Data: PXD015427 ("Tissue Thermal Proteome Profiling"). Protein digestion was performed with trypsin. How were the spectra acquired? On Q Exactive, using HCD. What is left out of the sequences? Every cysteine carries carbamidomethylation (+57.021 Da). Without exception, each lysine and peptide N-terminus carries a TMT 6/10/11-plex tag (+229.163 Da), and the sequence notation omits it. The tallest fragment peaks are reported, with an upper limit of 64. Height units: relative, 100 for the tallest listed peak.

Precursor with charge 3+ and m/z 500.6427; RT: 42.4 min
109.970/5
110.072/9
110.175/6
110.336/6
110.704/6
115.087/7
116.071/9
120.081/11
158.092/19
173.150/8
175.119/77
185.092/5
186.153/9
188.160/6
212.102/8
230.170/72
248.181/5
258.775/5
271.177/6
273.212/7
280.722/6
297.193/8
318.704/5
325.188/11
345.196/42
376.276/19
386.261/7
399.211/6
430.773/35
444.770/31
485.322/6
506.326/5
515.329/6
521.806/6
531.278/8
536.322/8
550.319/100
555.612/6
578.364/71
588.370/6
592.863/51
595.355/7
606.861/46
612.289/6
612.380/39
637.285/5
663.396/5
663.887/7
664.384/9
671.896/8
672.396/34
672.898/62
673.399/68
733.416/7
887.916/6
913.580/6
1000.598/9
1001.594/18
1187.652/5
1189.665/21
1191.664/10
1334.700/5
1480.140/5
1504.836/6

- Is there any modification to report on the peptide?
  Negative.

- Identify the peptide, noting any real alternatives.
  DWKPGGIIR (confidence 0.99)

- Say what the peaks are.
  550.319 = b6^2 | 175.119 = y1 | 230.170 = tag ion | 578.364 = y8^2 | 606.861 = b7^2 | 345.196 = b1 | 612.380 = y6 | 444.770 = b3^2 | 158.092 = y1-17 | 325.188 = internal PGGI | 531.278 = b2 | 212.102 = internal PGG | 595.355 = y6-17 | 271.177 = y2-17 | 521.806 = b5^2 | 485.322 = y7^2 | 515.329 = y5 | 663.396 = b8^2

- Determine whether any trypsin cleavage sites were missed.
  Missed sites: 0.

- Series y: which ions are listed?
  y1, y5, y6, y7 and y8.